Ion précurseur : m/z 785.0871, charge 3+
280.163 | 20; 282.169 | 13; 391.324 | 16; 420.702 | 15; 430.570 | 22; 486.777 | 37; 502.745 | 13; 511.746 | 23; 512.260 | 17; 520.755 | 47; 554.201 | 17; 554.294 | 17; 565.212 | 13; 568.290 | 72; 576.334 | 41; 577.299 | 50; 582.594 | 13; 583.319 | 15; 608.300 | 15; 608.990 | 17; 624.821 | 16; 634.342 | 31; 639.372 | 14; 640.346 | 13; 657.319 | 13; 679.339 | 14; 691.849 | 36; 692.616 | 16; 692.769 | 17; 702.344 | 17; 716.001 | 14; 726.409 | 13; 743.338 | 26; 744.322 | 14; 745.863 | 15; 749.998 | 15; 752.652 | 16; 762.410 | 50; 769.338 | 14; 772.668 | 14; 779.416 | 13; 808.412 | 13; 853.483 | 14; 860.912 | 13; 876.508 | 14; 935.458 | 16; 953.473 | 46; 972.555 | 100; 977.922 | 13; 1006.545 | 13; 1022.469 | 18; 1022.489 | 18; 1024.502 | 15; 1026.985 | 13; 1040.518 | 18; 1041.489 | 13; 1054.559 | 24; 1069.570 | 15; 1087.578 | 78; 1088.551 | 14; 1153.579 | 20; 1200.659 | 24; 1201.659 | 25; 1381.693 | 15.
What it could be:
1) ATRPSDDPLSLLDPLWTLNKT | 90%
Modified residues: none | Chemical formula: C105H169N27O34 | Calculated monoisotopic mass: 2352.2325 Da | Error: +2.9 ppm | Intensity explained: 56% | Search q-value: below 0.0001 | Source protein: Tyrosine-protein phosphatase non-receptor type 23 (PTPN23, Q9H3S7) | Location: 1616-1636 | Organism: Homo sapiens | Residues the ladder does not order: A1-D7, P14-L15, T17-T21
Peak assignments:
576.33 → y5
762.41 → y6
972.56 → y8
486.78 → y8^2+
1087.58 → y9
1200.66 → y10
743.34 → b7
420.70 → b8^2+
953.47 → b9
1040.52 → b10
520.76 → b10^2+
1153.58 → b11
577.30 → b11^2+
1381.69 → b13
280.16 → y5-17^2+
1069.57 → y9-18
935.46 → b9-18
1022.49 → b10-18
511.75 → b10-18^2+
568.29 → b11-18^2+
624.82 → b12-18^2+
779.42 → parent-17^3+
639.37 → internal-PLSLLD
1201.66 → y10 isotope

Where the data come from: This one is from Homo sapiens. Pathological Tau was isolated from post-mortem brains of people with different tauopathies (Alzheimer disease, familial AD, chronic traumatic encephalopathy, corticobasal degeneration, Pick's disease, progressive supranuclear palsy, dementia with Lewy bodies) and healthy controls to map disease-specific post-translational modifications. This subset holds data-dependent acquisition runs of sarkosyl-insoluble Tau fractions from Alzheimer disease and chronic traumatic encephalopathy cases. The sample: material: cerebral cortex; clinical group: chronic traumatic encephalopathy; extract: sarkosyl-insoluble fraction. Proteolysis: trypsin. Spectra were acquired on timsTOF Pro.